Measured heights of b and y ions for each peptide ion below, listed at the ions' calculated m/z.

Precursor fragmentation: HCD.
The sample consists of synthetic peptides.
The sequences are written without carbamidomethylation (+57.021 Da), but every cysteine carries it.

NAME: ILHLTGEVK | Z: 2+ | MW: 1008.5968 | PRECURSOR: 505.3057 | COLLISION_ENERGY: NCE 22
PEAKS
147.113;4 y1
227.175;8 b2
246.181;17 y2
364.234;16 b3
392.222;100 y7 2+
432.245;3 y4
448.764;20 y8 2+
477.318;4 b4
533.293;9 y5
578.366;2 b5
646.377;18 y6
764.430;14 b7
783.436;24 y7
863.499;4 b8
896.520;1 y8

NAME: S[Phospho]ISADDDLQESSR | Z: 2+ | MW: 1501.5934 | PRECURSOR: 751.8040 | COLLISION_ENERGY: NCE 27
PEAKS
175.119;6 y1
262.151;11 y2
281.090;26 b2
349.183;30 y3
368.122;17 b3
439.159;2 b4
478.226;40 y4
532.728;2 y9 2+
554.186;2 b5
568.247;3 y10 2+
606.284;45 y5
611.763;19 y11 2+
719.368;37 y6
784.240;2 b7
834.395;31 y7
949.422;48 y8
1064.449;100 y9
1135.486;56 y10
1222.518;85 y11

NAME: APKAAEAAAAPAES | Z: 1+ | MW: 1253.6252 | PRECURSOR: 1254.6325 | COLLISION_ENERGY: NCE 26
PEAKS
368.229;2 b4
403.182;3 y4
439.266;3 b5
568.309;6 b6
639.346;10 b7
710.383;16 b8
781.420;29 b9
852.457;100 b10
949.510;2 b11
1020.547;4 b12
1086.543;3 y12
1149.590;10 b13

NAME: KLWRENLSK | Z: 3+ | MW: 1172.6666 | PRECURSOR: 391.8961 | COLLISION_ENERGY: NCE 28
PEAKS
147.113;18 y1
234.145;17 y2
242.186;2 b2
347.229;2 y3
373.711;3 y6 2+
414.230;5 b6 2+
461.272;2 y4
466.751;59 y7 2+
470.772;4 b7 2+
514.288;10 b8 2+
523.293;100 y8 2+
590.314;2 y5
746.416;2 y6
827.452;1 b6
932.495;2 y7